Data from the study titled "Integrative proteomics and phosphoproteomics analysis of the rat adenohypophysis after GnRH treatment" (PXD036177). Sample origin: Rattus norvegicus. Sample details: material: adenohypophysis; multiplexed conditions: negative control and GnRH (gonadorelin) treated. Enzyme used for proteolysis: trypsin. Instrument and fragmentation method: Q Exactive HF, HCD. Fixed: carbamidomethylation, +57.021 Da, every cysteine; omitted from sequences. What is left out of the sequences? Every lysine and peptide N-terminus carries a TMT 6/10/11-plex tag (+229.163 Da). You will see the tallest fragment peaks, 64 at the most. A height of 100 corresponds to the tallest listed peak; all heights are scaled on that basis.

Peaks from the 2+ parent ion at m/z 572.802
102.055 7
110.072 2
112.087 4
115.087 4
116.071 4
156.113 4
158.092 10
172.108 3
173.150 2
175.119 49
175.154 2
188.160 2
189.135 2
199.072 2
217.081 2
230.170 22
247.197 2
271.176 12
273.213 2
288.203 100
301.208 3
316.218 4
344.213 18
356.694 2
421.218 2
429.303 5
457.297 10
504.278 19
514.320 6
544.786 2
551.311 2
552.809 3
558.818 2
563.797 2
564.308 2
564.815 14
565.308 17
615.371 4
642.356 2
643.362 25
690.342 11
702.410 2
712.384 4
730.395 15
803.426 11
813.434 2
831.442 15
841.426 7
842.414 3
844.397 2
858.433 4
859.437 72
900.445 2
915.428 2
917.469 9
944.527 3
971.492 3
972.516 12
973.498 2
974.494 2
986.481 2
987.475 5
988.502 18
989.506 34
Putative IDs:
1. AYSSFGGGR[+14.0157] | doubtful, 25%
Assigned peaks: 172.108 = y1-17 | 189.135 = y1 | 230.170 = intact tag | 273.213 = a1 | 301.208 = b1 | 551.311 = b3 | 563.797 = parent-18(2+) | 842.414 = b6 | 844.397 = y8